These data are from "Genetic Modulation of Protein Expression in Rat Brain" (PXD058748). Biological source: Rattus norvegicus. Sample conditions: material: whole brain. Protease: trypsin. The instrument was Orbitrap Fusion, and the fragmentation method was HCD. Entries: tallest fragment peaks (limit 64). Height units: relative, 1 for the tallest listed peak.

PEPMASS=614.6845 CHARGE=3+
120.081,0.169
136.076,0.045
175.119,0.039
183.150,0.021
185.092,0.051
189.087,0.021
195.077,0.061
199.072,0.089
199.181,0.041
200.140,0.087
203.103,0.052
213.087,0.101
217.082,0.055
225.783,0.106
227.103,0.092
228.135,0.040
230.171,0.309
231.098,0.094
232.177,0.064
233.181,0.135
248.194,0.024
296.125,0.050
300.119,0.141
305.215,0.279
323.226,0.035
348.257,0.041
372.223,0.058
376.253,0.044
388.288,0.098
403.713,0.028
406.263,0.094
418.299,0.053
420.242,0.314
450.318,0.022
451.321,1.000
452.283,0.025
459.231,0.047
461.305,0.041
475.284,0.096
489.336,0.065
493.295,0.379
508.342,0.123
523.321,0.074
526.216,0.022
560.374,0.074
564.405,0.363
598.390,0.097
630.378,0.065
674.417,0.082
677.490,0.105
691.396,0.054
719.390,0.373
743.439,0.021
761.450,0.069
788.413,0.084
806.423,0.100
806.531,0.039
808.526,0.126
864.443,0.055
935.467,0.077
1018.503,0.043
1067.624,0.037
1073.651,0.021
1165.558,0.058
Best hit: (+304.21)-TSPESETELIK(+304.21), 0.99
PTMs: a TMTpro tag on the N-terminus and a TMTpro tag on K11; Molecular formula: C68[13C]14H138N14[15N]4O28; Mass error: +2.0 ppm; Explained intensity: 55%; Cleavages seen: 9 of 10; Protein match: Phospholipid-transporting ATPase (Atp11b, A0A8I6ATU1); Position in protein: 488-498; Measured neutral mass: 1841.032 Da; Order not shown by the fragments: P3-E4
Peak labels: y1 at 451.321, y2 at 564.405, y3 at 677.490, y4 at 806.531, b1 at 406.263, b2 at 493.295, b4 at 719.390, b5 at 806.423, b6 at 935.467, b8 at 1165.558, b2-H2O at 475.284, b5-H2O at 788.413, b7-H2O at 1018.503, a4 at 691.396, internal SP at 185.092, internal ES-CO at 189.087, internal ES-H2O at 199.072, internal ET-CO at 203.103, internal ET-H2O at 213.087, internal ES at 217.082, internal PE at 227.103, internal ET at 231.098, intact tag at 305.215